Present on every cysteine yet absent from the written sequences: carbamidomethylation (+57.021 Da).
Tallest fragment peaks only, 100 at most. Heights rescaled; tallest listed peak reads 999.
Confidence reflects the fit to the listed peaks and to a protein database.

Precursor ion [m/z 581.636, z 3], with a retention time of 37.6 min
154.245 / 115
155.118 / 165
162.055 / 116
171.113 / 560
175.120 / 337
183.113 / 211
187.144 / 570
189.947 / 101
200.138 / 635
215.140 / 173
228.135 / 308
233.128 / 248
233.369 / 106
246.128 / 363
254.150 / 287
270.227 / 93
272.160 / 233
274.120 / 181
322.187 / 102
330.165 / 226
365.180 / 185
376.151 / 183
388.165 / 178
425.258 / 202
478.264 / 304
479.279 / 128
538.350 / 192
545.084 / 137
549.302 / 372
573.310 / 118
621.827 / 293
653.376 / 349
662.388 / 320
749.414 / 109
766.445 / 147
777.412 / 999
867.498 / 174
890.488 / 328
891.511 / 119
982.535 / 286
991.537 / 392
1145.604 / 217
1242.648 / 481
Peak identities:
175.120	y1
425.258	y3
538.350	y4
653.376	y5
766.445	y6
867.498	y7
982.535	y8
1145.604	y9
573.310	y9++
1242.648	y10
621.827	y10++
228.135	b2
388.165	b3
200.138	a2
330.165	internal-DTL
376.151	internal-PYD
Top hit: NLCIPYDTLDILHR - near certain, 99%
Explained intensity: 38%
Backbone bonds with an ion: 11 of 13
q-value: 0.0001
Observed mass: 1741.886 Da

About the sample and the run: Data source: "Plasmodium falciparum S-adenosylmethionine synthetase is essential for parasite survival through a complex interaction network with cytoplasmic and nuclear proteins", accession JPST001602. Sample details: organism: Plasmodium falciparum; strain: NF54; extract: streptavidin pull-down of biotinylated proteins; method: nanoLC-MS/MS Orbitrap Exploris 480 DDA positive mode. The digestion used trypsin. The data were collected using HCD fragmentation.